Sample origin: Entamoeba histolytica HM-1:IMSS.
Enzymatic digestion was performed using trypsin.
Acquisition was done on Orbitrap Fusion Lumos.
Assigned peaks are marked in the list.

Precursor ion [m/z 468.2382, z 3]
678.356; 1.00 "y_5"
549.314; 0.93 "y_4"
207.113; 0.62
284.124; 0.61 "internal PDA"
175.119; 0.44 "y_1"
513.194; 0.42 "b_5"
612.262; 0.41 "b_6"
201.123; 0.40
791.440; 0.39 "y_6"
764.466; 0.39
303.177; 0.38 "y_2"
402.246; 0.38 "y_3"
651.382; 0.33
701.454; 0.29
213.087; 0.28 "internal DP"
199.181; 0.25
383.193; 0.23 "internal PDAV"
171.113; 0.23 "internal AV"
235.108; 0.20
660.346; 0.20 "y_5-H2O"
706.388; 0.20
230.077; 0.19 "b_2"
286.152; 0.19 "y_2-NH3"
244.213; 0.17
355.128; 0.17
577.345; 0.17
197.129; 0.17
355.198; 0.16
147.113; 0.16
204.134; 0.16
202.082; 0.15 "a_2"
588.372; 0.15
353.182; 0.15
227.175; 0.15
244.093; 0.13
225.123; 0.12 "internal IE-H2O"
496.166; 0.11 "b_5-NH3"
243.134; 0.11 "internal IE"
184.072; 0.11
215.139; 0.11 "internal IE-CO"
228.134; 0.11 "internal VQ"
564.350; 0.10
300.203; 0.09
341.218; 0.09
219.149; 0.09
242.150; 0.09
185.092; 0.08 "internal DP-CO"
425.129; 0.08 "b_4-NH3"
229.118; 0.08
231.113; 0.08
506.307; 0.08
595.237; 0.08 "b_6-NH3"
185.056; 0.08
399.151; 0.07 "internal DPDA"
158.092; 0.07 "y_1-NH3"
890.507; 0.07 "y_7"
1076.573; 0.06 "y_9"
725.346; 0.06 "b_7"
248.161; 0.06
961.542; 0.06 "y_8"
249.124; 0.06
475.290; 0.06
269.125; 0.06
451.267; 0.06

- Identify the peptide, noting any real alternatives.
  NDPDAVIEFVQR - 0.99

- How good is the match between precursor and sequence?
  Calc. m/z 468.2369, error +2.8 ppm.